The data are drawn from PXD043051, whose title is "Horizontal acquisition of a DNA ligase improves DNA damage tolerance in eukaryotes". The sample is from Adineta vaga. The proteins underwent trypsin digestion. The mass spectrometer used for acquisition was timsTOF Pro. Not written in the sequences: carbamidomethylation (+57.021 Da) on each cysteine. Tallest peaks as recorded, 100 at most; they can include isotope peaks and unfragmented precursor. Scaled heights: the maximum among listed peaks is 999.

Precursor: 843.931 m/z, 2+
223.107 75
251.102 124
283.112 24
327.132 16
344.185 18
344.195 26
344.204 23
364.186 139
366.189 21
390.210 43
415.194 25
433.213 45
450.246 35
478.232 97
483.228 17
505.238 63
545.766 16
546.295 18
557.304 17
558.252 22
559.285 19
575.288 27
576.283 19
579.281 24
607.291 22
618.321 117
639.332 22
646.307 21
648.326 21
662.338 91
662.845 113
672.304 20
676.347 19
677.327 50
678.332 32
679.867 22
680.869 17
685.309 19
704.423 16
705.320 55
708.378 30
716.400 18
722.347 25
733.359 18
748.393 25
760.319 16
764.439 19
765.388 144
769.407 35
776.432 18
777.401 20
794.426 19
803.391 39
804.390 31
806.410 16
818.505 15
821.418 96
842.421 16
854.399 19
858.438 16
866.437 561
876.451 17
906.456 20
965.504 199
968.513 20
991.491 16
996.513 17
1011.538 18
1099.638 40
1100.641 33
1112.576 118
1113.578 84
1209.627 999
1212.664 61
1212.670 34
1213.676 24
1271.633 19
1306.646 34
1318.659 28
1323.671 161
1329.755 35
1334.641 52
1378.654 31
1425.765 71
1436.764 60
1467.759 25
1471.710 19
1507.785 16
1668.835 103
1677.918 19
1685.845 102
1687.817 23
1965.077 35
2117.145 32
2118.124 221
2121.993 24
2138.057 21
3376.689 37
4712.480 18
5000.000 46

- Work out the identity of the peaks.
  390.210: y3
505.238: y4
618.321: y5
765.388: y6
866.437: y7
965.504: y8
1112.576: y9
1209.627: y10
1323.671: y11
662.338: y11^2
1436.764: y12
251.102: b2
364.186: b3
478.232: b4
575.288: b5
722.347: b6
821.418: b7
1306.646: y11-NH3
558.252: b5-NH3
705.320: b6-NH3
223.107: a2
344.195: PFV internal
662.845: y11^2 M+1
1113.578: y9 M+1

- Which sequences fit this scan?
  {"SYINPFVTFLDNTR": 0.99}

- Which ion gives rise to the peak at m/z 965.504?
  m/z 965.504 is identified as y8, representing the last 8 residues (VTFLDNTR), charge 1+.

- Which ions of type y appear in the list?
  y3, y4, y5, y6, y7, y8, y9, y10, y11 and y12.

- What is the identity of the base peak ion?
  That's y10 at m/z 1209.627, in other words the last 10 residues (PFVTFLDNTR), charge 1+.